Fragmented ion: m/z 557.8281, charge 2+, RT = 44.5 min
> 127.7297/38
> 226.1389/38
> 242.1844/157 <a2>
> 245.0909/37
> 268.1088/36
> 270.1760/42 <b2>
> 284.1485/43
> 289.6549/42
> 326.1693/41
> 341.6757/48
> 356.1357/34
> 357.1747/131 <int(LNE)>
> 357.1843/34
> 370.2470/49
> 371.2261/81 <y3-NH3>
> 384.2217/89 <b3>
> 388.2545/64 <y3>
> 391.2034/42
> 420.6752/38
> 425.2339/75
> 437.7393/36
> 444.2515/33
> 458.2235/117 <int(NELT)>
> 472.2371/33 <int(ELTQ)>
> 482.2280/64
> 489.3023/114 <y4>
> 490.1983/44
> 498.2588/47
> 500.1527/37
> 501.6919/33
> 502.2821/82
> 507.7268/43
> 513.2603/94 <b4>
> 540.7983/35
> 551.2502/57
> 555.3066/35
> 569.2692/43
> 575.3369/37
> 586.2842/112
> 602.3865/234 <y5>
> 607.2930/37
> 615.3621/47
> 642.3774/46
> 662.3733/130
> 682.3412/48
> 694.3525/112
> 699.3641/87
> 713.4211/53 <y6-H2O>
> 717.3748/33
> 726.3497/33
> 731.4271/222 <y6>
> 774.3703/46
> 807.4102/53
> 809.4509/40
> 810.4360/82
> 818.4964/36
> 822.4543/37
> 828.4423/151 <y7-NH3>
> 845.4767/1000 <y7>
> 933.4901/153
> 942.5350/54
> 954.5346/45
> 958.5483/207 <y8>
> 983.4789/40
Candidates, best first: {"(+57.02)-VLNELTQLK": "85%"}
Modified residues: carbamidomethylation on the N-terminus
Calculated mass: 1113.6394 Da
Backbone bonds with an ion: 6 of 8
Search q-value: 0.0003
Protein: Ankycorbin (RAI14, Q9P0K7)
Position in protein: 709-717
Observed mass: 1113.642 Da
Residues the ladder does not order: Q7-K9

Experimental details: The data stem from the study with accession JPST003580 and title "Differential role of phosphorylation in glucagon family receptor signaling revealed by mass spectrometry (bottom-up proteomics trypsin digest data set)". Sample organism: Homo sapiens. Sample details: strain: FreeStyle 293-F; material: cells; treatment: vehicle (DMSO); time: 10 min. The sample was digested using trypsin.